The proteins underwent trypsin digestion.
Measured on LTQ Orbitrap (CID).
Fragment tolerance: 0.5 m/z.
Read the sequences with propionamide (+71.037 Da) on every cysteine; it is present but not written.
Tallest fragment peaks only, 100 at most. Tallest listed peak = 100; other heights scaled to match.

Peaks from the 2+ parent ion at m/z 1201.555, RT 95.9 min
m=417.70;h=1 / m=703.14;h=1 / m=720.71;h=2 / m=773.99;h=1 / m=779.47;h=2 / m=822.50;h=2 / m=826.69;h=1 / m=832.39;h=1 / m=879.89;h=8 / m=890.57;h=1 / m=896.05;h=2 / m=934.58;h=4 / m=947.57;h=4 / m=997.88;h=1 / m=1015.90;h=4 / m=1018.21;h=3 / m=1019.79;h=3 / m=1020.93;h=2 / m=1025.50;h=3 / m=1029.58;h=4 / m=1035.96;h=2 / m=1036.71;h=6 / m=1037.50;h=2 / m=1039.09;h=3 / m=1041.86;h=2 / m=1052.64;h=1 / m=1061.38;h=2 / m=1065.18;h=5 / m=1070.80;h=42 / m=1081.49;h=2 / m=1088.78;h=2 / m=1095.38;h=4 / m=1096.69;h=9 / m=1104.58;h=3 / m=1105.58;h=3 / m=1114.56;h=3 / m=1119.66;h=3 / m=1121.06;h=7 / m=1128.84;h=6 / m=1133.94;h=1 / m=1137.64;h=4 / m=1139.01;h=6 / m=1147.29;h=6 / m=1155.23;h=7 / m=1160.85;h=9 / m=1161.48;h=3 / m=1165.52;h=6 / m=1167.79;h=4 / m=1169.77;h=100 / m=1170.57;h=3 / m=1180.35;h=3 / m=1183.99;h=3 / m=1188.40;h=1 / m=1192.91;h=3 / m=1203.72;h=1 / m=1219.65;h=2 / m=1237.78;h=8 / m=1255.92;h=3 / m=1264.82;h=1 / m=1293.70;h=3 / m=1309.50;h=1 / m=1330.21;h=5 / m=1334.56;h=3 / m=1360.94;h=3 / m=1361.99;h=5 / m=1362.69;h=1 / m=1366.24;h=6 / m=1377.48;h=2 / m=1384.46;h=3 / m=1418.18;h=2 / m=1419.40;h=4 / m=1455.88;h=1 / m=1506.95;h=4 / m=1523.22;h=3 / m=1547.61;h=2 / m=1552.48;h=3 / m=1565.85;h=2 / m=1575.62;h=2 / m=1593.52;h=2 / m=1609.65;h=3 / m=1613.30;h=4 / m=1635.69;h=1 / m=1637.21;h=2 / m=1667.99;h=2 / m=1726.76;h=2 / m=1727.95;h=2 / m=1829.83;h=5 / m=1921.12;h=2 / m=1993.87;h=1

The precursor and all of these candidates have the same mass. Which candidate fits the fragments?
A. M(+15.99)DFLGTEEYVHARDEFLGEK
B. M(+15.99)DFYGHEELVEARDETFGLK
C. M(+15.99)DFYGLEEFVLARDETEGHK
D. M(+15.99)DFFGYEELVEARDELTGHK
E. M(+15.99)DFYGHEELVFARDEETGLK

M(+15.99)DFYGHEELVFARDEETGLK, option E. The counts of b and y ions that match are 4 for A, 14 for B, 5 for C, 3 for D and 16 for E.

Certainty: firm, 99%
Fragment ions: y18(2+) = 1070.80, b10 = 1237.78, y10 = 1165.52, y16 = 1829.83, y8 = 947.57, y13 = 1506.95, b8 = 1025.50, b11 = 1384.46